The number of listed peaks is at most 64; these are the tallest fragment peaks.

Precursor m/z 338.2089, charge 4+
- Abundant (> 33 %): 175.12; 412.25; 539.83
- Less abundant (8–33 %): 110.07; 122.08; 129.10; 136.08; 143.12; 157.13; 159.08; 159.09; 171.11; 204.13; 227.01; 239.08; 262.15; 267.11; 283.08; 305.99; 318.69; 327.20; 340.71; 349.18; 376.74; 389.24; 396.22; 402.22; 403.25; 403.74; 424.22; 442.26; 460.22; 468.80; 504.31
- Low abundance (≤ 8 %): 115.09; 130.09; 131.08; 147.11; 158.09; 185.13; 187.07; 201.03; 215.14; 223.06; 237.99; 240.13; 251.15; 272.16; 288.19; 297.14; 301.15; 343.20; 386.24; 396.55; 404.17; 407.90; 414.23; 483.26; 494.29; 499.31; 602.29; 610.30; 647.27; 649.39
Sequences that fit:
1. TGIAAIAVHGRKR (confidence 0.99)
Chemical formula: C58H104N22O15 | Calculated monoisotopic mass: 1348.8052 Da | Error: +1.0 ppm | Share of listed intensity explained: 55% | Cleavages seen: 8 of 12 | Source protein: tRNA-dihydrouridine(20) synthase [NAD(P)+]-like (DUS2, Q9NX74) | Residues: 175-187 | Neutral mass: 1348.806 Da | Order not fixed by the main ion series: T1-G2, H9-K12
Peaks accounted for:
  110.07 imm H
  131.08 a2
  143.12 int GI-28
  157.13 int IA-28
  158.09 y1-17
  159.08 b2
  171.11 int GI
  175.12 y1
  185.13 int IA
  272.16 b3
  318.69 y5-17^2+
  327.20 y5^2+
  343.20 b4
  376.74 y6^2+
  386.24 a5
  396.22 b5-18
  403.74 y7-17^2+
  412.25 y7^2+
  414.23 b5
  468.80 y8^2+
  499.31 y4-17
  504.31 y9^2+
  539.83 y10^2+

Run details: Taxon: Homo sapiens. The peptides result from digestion with trypsin. Precursors were fragmented using HCD.